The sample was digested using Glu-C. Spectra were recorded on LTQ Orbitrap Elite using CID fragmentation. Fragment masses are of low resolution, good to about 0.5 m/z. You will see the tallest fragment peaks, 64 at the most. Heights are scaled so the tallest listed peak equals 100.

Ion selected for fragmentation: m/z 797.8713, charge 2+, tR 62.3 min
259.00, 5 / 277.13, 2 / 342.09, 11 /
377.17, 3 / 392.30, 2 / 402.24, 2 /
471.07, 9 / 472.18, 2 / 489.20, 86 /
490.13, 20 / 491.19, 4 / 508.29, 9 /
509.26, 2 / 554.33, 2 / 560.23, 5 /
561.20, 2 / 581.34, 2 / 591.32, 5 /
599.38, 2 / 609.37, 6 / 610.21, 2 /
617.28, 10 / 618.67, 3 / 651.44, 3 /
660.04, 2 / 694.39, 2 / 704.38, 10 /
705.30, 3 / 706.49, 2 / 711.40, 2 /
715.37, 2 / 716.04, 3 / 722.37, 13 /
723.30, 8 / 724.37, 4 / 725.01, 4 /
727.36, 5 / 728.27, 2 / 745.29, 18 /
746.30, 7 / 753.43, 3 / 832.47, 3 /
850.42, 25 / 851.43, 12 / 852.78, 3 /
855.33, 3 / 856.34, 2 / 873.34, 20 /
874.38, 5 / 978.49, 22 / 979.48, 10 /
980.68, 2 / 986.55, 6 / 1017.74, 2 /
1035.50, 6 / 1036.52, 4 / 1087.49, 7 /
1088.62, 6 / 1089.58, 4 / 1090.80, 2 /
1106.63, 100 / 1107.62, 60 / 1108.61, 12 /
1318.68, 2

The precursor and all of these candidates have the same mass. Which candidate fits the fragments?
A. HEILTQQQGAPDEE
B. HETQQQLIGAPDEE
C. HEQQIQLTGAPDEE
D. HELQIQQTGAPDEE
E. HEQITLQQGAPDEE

E
The b and y ion matches total 16 for A, 12 for B, 12 for C, 14 for D and 19 for E.

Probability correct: 0.99
Fragment annotation:
y2-H2O 259.00
y2 277.13
b3-H2O 377.17
y4-H2O 471.07
y4 489.20
y4 M+1 490.13
b4 508.29
b4 M+1 509.26
y5 560.23
y5 M+1 561.20
b5-H2O 591.32
b5 609.37
b5 M+1 610.21
y6 617.28
b6-H2O 704.38
b6 722.37
y7-H2O 727.36
y7 745.29
y7 M+1 746.30
b7-H2O 832.47
b7 850.42
b7 M+1 851.43
y8-H2O 855.33
y8 873.34
y8 M+1 874.38
b8 978.49
b8 M+1 979.48
y9 986.55
b9 1035.50
b9 M+1 1036.52
y10 1087.49
b10 1106.63
b10 M+1 1107.62
b12 1318.68